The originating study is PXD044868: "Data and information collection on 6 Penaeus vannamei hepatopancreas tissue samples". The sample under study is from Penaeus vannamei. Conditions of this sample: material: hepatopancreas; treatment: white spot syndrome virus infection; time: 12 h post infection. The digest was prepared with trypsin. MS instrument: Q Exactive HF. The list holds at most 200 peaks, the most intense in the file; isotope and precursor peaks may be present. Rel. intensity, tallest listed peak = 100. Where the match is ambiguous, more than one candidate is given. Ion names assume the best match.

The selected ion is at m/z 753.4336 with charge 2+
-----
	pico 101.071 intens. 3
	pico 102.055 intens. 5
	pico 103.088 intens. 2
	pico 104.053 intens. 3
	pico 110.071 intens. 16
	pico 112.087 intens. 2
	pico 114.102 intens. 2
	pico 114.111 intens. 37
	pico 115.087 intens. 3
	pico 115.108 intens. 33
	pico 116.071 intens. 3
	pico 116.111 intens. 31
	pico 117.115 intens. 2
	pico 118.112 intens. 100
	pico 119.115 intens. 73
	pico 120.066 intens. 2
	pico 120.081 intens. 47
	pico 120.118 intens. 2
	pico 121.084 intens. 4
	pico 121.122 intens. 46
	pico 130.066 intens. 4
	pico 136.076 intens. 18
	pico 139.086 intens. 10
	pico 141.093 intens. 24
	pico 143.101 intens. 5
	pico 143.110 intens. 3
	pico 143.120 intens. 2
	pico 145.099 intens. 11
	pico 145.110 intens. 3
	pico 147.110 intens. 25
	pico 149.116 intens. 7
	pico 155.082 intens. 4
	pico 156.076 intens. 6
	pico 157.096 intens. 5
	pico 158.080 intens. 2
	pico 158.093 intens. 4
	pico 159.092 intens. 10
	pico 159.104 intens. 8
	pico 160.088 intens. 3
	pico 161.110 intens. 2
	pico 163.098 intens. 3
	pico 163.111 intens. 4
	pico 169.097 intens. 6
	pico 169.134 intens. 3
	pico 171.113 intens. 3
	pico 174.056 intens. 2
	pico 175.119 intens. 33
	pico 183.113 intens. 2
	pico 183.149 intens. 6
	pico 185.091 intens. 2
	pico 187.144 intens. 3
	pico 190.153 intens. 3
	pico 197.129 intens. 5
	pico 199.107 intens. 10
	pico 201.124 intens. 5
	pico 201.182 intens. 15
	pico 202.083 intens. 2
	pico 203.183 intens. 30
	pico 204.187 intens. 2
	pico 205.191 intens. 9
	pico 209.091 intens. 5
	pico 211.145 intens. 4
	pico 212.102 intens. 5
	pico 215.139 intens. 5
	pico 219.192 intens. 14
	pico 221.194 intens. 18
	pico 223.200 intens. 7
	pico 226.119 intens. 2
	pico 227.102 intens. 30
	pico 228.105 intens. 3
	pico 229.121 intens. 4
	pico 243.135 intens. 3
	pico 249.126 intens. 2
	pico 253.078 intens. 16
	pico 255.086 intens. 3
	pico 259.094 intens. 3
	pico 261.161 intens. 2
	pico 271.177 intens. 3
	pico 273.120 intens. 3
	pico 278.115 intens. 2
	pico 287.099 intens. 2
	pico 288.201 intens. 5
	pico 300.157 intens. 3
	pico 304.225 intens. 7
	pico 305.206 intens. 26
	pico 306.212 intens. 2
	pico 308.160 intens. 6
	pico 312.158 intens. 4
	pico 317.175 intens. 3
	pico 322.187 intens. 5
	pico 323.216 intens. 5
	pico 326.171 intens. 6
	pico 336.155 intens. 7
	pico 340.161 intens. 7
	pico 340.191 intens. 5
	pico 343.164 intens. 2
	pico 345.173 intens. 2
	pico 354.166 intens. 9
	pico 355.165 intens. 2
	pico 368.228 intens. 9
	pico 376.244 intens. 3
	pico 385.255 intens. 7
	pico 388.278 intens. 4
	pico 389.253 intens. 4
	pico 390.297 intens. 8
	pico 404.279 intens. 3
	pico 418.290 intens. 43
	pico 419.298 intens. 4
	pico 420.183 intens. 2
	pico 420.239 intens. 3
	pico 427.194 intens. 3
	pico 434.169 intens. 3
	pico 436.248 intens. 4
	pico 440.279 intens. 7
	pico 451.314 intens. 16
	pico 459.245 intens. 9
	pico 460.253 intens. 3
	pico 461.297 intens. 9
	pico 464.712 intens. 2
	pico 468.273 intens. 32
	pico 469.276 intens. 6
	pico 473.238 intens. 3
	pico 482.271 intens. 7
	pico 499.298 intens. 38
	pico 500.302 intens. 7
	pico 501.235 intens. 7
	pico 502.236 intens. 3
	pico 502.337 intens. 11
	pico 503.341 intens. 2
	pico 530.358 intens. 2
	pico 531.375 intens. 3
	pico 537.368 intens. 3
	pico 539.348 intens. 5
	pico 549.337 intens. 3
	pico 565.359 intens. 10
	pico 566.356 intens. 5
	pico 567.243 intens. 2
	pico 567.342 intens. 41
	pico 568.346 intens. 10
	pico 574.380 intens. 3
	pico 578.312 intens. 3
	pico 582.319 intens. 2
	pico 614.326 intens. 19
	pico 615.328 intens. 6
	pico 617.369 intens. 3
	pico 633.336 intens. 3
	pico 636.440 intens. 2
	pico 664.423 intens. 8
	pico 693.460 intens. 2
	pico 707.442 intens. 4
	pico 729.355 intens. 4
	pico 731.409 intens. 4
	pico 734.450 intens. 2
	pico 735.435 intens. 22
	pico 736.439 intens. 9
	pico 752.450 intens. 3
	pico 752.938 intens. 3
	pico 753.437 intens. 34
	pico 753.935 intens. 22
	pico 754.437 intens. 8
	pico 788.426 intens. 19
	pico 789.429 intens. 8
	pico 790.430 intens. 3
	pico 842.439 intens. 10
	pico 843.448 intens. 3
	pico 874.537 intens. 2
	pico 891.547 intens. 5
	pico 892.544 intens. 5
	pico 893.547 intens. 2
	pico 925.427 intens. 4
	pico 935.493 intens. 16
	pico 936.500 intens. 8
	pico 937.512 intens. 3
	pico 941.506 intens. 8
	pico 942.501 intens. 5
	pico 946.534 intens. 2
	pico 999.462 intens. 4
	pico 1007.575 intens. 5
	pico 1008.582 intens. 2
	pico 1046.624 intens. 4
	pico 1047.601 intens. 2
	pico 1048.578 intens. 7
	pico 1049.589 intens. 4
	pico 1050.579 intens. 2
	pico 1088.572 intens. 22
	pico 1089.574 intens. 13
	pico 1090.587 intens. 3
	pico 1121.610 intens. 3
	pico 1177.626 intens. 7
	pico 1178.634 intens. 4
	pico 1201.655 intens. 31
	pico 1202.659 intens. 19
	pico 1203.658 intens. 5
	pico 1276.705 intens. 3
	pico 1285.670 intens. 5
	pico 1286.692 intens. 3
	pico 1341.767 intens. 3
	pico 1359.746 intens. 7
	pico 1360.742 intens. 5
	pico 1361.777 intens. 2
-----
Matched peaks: 112.087 immonium R-NH3, 114.102 reporter, 114.111 reporter, 115.108 reporter, 116.111 reporter, 117.115 reporter, 118.112 reporter, 119.115 reporter, 120.118 reporter, 121.122 reporter, 158.093 y1-NH3, 175.119 y1, 271.177 y2-NH3, 288.201 y2, 368.228 y3-NH3, 385.255 y3, 390.297 a1, 418.290 b1, 482.271 y4-NH3, 499.298 y4, 500.302 y4 isotope, 537.368 a2, 565.359 b2, 614.326 y5, 615.328 y5 isotope, 636.440 a3, 664.423 b3, 729.355 y6, 753.437 p(2+), 753.935 p(2+) isotope, 754.437 p(2+) 2nd isotope, 842.439 y7, 843.448 y7 isotope, 874.537 b5-H2O, 941.506 y8, 942.501 y8 isotope, 1007.575 b6, 1008.582 b6 isotope, 1088.572 y9, 1089.574 y9 isotope, 1090.587 y9 2nd isotope, 1121.610 b7, 1201.655 b8-NH3, 1202.659 b8-NH3 isotope, 1203.658 b8-NH3 2nd isotope
Candidate: (itraq8)-LFVLDDNPIR 0.99
Chemical formula: C62[13C]7H112N17[15N]O19
Theoretical neutral mass: 1504.8556 Da
Bonds covered: 9 of 9
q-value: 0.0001
Stretches of unproven order: none